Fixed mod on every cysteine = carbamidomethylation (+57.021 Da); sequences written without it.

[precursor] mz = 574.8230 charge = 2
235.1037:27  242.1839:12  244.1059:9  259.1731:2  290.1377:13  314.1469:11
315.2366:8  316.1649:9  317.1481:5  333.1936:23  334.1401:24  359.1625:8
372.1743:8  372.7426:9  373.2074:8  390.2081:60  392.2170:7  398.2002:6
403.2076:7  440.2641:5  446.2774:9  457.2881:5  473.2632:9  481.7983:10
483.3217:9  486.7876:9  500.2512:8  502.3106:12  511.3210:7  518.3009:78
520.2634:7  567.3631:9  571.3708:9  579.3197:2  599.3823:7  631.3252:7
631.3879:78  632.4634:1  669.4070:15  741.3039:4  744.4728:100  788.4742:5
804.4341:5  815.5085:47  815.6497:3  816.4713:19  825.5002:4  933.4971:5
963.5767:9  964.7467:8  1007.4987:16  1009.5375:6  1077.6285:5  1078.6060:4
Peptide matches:
1. ADFALIKGWK | high
Elemental formula: C56H85N13O13
Calculated monoisotopic mass: 1147.6390 Da
Error: -6.6 ppm
Intensity explained: 59%
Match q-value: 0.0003
Measured neutral mass: 1147.631 Da
Identified fragments: {"316.1649": "y2-NH3", "333.1936": "y2", "334.1401": "b3", "372.7426": "y6²⁺", "390.2081": "y3", "481.7983": "y8²⁺", "500.2512": "b5-H2O", "518.3009": "y4", "631.3879": "y5", "744.4728": "y6", "815.5085": "y7", "816.4713": "b8", "1077.6285": "y9"}

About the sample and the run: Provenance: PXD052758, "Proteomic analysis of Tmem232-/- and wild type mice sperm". Source organism: Mus musculus. The proteins were cleaved with trypsin. Note that the instrument was timsTOF Pro. The software merged each recognised isotope cluster into one peak at charge 1.